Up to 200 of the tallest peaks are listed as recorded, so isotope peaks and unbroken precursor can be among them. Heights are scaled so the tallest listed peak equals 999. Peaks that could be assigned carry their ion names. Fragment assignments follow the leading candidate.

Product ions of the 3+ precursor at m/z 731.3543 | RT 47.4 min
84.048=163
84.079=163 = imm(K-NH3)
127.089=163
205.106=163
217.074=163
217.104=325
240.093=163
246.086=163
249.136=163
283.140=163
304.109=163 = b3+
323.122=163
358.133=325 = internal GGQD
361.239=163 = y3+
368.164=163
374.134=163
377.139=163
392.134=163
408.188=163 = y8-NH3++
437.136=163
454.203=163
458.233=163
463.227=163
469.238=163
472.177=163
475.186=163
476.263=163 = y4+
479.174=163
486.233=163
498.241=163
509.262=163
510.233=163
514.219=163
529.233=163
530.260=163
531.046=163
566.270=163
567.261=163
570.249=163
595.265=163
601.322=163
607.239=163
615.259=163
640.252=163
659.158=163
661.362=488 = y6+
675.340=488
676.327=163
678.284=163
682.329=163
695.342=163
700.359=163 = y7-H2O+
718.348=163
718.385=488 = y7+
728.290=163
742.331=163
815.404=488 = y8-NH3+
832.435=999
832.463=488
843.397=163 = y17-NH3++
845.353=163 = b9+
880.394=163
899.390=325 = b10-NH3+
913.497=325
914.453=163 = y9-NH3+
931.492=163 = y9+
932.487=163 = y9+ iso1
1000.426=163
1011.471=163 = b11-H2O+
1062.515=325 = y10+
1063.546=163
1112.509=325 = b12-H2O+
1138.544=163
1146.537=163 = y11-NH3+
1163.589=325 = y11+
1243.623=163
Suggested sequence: TDSVSNGPSALTMVNGGQDLTK, 0.90
Elemental formula: C89H150N26O36S | Theoretical neutral mass: 2191.0427 Da | Precursor error: -0.7 ppm | Protein: Flagellin A (flaA, P0A0S1) | Location: 311-332 | Precursor neutral mass: 2191.041 Da | Residues whose order the peaks leave open: T1-S3, V4-S9, A10-L11, V14-N15, G17-Q18, L20-K22

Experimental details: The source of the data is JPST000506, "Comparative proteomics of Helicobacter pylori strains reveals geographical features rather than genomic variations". Recorded for this sample: organism: Helicobacter pylori. Digestion of the proteins employed trypsin.